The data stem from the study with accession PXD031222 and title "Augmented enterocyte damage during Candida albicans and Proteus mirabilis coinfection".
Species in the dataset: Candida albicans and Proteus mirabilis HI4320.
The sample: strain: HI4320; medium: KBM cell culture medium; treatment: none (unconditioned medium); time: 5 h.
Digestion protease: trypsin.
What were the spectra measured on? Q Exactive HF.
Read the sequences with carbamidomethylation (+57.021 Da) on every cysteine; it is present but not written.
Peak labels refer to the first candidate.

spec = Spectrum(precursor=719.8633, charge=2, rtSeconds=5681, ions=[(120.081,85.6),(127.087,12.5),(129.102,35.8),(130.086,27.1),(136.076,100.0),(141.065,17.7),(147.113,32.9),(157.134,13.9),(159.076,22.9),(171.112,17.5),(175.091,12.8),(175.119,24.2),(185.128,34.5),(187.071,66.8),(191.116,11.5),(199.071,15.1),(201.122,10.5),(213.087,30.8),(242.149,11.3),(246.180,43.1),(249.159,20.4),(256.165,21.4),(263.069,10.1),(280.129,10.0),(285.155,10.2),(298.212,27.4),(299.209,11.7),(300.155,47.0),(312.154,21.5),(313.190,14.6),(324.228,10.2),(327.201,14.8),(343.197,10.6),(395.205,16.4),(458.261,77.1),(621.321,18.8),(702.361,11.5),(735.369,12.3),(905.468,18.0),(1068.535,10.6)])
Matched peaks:
147.113,y1 +K
246.180,y2 +V
458.261,y4 +PD
621.321,y5 +Y
735.369,y6 +N
905.468,y8 +GL
1068.535,y9 +Y
187.071,b2 +GE
300.155,b3 +L
129.102,y1-H2O
130.086,y1-NH3
343.197,y3-H2O
159.076,a2
157.134,int(LA-CO)
171.112,int(GL)
185.128,int(LA)
213.087,int(PD)
285.155,int(GLN)
312.154,int(PDV)
136.076,Y immonium
Top candidate: GELAYGLNYPDVK
Confidence in the match: confident
PTMs: none; Bond coverage: 9 of 12; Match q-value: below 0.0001; Source protein: Undecaprenyl phosphate-alpha-4-amino-4-deoxy-L-arabinose arabinosyl transferase 1 (arnT1, B4EUL1); Protein positions: 478-490; Residues the ladder does not order: G1-E2, G6-L7, P10-D11